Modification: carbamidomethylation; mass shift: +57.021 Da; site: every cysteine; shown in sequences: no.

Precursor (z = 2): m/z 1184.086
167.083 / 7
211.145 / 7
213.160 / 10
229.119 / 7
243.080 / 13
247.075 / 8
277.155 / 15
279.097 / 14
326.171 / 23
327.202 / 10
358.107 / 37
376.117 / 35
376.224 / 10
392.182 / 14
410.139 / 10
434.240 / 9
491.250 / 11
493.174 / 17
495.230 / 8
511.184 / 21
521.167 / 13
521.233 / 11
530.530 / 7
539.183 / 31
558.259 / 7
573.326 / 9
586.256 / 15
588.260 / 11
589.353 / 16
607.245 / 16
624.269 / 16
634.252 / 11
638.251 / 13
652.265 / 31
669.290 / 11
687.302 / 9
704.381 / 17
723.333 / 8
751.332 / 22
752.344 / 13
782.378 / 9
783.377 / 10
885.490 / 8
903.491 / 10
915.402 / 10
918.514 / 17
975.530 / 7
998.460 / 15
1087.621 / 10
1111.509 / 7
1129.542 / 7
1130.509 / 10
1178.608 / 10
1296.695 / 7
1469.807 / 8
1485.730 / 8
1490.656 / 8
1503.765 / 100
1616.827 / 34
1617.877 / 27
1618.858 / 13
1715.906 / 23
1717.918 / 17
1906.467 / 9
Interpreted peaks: 1503.765 [y13], 358.107 [b3-H2O], 376.117 [b3], 1616.827 [y14], 652.265 [b5], 539.183 [b4], 326.171 [int. PID], 1715.906 [y15], 751.332 [b6], 511.184 [a4], 918.514 [y8], 704.381 [y6], 624.269 [a5], 589.353 [y5], 586.256 [int. PIDME], 277.155 [int. YI], 392.182 [int. DYI], 279.097 [int. DY], 243.080 [b2-H2O], 521.167 [b4-H2O], 634.252 [b5-H2O], 491.250 [int. DYIV], 213.160 [int. IV], 410.139 [int. MDY], 376.224 [int. YIV], 1178.608 [y10], 687.302 [int. PIDMET], 1485.730 [y13-H2O], 247.075 [int. MD], 723.333 [a6], 229.119 [int. ID], 211.145 [int. LP]
Suggested sequence: EMDYIVLPIDMETIDTLVEK [90%]
Formula: C105H171N21O36S2; Bonds covered: 9 of 19; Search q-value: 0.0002; Precursor neutral mass: 2366.157 Da; Residues whose order the peaks leave open: E1-D3, P8-D10, M11-E12, T13-I14, T16-K20

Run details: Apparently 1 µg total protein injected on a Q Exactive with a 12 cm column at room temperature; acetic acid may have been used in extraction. Proteins were digested with trypsin. Fragmentation used: HCD.